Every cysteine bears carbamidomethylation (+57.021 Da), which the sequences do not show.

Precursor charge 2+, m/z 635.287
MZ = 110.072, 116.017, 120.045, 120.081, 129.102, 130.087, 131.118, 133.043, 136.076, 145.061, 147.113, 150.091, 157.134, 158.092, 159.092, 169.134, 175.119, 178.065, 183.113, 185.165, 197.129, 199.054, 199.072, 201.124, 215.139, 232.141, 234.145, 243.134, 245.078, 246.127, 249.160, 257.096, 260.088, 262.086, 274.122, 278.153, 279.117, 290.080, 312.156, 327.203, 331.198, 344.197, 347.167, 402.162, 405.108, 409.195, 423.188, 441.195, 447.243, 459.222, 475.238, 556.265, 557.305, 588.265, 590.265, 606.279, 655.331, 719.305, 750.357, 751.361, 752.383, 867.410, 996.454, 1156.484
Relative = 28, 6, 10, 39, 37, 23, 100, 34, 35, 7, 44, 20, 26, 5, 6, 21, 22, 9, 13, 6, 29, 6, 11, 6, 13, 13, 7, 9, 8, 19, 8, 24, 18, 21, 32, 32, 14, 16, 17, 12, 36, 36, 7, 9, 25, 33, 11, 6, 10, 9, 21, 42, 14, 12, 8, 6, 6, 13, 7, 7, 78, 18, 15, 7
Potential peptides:
1. LCEDPVFMMK - firm
Modifications: only the fixed ones; Monoisotopic mass: 1268.5603 Da; Intensity explained: 47%; Backbone bonds with an ion: 9 of 9; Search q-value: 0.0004; Measured neutral mass: 1268.559 Da; Residues the ladder does not order: none
Assigned peaks: [(147.113, "y1"), (278.153, "y2"), (409.195, "y3"), (556.265, "y4"), (655.331, "y5"), (752.383, "y6"), (867.410, "y7"), (996.454, "y8"), (1156.484, "y9"), (274.122, "b2"), (129.102, "y1-H2O"), (130.087, "y1-NH3"), (246.127, "a2"), (312.156, "internal-DPV"), (344.197, "internal-PVF"), (405.108, "internal-CED"), (441.195, "internal-EDPV"), (459.222, "internal-DPVF"), (475.238, "internal-PVFM"), (606.279, "internal-PVFMM"), (120.081, "F immonium"), (133.043, "C(cam) immonium")]

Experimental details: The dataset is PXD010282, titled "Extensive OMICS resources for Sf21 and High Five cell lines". Organisms in this study: Spodoptera frugiperda and Trichoplusia ni. Cleavage enzyme: trypsin. Note that fragments of known charge are reported as if singly charged.